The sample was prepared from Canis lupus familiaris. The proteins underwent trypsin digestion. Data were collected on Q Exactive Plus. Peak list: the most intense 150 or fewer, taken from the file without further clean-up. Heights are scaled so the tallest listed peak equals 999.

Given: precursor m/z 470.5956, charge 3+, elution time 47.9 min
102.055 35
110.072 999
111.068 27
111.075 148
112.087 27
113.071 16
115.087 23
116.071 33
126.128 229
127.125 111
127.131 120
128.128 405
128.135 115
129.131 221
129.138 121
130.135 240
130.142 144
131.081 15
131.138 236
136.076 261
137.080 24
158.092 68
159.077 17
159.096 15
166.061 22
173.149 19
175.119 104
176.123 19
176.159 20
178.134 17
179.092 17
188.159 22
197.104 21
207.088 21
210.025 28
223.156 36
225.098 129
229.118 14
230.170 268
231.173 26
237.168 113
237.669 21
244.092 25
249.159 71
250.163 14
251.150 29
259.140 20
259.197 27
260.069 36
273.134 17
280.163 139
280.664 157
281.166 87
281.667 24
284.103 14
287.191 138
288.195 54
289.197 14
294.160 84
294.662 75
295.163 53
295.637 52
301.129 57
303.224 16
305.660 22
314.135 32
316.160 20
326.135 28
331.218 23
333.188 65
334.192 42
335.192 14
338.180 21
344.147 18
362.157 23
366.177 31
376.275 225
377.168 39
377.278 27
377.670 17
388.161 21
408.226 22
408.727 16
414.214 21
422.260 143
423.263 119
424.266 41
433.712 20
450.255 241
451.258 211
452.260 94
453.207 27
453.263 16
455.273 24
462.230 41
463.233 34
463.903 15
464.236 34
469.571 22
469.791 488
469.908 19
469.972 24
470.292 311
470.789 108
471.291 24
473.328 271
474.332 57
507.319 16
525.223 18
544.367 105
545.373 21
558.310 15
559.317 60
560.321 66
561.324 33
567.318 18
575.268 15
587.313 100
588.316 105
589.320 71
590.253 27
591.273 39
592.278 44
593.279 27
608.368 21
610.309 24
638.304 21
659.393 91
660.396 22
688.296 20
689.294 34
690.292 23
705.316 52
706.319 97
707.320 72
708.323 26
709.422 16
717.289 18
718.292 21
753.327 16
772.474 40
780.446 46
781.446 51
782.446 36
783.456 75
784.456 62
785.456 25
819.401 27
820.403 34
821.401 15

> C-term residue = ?
K, that is, lysine.

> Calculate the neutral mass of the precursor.
With 1.00728 as the proton mass, (m/z − 1.00728) × 3 = 1408.765 Da.

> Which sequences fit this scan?
* IYHSHIDAPK(+229.16) [0.99]

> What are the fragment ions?
376.275 → y1
473.328 → y2
237.168 → y2(2+)
544.367 → y3
659.393 → y4
772.474 → y5
455.273 → y6(2+)
567.318 → y8(2+)
414.214 → b3
638.304 → b5
433.712 → b7(2+)
558.310 → y8-H2O(2+)
249.159 → a2
610.309 → a5
338.180 → SHI internal
344.147 → HSH-H2O internal
362.157 → HSH internal
366.177 → HID internal
388.161 → YHS internal
453.207 → SHID internal
525.223 → YHSH internal
110.072 → immonium H
136.076 → immonium Y
230.170 → tag ion
126.128 → reporter
127.125 → reporter
127.131 → reporter
128.128 → reporter
128.135 → reporter
129.131 → reporter
129.138 → reporter
130.135 → reporter
130.142 → reporter
131.138 → reporter
111.075 → immonium H+i
137.080 → immonium Y+i
231.173 → tag ion+i
237.669 → y2(2+)+i
250.163 → a2+i
377.278 → y1+i
474.332 → y2+i
545.373 → y3+i
660.396 → y4+i

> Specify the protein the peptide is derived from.
Ceruloplasmin (CP, A0A8C0S5L9), residues 178 to 187; it is shared, with other genes numbering 1.

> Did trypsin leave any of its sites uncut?
It has none.

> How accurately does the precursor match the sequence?
Since the calculated m/z is 470.5961, the error works out to -1.1 ppm.